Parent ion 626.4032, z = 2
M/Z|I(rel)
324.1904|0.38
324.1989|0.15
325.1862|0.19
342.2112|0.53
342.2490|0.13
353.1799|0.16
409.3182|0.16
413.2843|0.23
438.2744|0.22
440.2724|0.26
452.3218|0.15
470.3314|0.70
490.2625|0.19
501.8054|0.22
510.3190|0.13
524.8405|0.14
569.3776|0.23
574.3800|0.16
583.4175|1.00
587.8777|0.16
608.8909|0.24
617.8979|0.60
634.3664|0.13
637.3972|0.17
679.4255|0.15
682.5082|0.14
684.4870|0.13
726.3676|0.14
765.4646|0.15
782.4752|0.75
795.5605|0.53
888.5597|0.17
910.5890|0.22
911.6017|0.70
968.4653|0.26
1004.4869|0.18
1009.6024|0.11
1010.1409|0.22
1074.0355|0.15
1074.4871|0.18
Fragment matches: 470.3314 [y4], 583.4175 [y5 +L], 795.5605 [y7 +LV], 910.5890 [y8 +D], 569.3776 [y10++ +KV], 342.2112 [b3 +NKV], 782.4752 [b7], 440.2724 [b8++ +P], 452.3218 [y4-H2O], 324.1989 [b3-H2O], 325.1862 [b3-NH3], 765.4646 [b7-NH3], 617.8979 [precursor-NH3++]
Suggested sequence: NKVDLVLPLLK, 98%
Molecular formula: C59H106N14O15
Backbone bonds with an ion: 6 of 10
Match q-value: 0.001
Protein match: Candidate beta-glycosidase Glycoside hydrolase family 5 (Fjoh_2022, A5FIB3)
Location: 223-233
Species: Flavobacterium johnsoniae
Neutral mass: 1250.792 Da
Residues the ladder does not order: K2-V3, L5-V6, L9-K11

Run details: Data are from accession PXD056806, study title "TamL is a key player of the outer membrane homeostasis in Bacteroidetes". Organism of origin: Flavobacterium johnsoniae. The study asks what the TamA-like lipoprotein TamL does in the Bacteroidota Flavobacterium johnsoniae, using an IPTG-controlled TamL depletion strain. Cells were grown with IPTG (TamL expressed) or without it (TamL depleted), and outer membrane fractions and outer membrane vesicles were compared by label-free proteomics, with lipidomics and pull-downs as further analyses. The sample: medium: CYE medium. Proteins were cut into peptides with trypsin. Note that the instrument was timsTOF Pro.